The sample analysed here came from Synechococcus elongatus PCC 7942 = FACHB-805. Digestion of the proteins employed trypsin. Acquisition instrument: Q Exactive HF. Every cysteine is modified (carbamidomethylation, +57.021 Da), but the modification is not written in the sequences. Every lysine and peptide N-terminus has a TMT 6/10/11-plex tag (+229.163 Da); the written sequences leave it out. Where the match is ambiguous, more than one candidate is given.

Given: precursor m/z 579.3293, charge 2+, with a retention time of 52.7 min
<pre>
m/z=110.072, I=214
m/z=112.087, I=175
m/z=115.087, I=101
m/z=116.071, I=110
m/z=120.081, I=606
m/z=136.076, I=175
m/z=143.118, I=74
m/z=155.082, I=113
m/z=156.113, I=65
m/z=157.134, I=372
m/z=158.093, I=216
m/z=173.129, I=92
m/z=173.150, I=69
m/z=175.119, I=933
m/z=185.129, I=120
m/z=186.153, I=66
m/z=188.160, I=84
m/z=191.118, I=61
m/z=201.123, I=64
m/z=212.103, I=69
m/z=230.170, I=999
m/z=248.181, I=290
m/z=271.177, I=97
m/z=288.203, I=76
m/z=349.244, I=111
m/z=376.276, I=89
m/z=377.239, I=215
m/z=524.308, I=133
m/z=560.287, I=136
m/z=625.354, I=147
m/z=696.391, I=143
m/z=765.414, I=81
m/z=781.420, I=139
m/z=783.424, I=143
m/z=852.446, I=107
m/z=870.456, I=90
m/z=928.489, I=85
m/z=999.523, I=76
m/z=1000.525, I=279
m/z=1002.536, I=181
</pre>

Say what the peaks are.
112.09 (imm. R-NH3) | 120.08 (imm. F) | 158.09 (y1-NH3) | 173.13 (internal-SL-CO) | 175.12 (y1) | 201.12 (internal-SL) | 230.17 (cleaved tag) | 271.18 (y2-NH3) | 288.20 (y2) | 349.24 (a1) | 377.24 (b1) | 524.31 (b2) | 625.35 (b3) | 696.39 (b4) | 765.41 (b5-H2O) | 781.42 (y7) | 783.42 (b5) | 852.45 (b6-H2O) | 870.46 (b6)

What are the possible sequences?
FFTASSLR (prob. 0.99)

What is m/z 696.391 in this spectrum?
Ion b4 is the peak at m/z 696.391: the first 4 residues (FFTA), charge 1+.

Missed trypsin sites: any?
No missed cleavages.

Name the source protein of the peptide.
Tfp pilus assembly protein PilN-like (Synpcc7942_2452, Q31KD7), residues 164 to 171 (shared; other genes: 1).

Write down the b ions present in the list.
b1, b2, b3, b4, b5 and b6.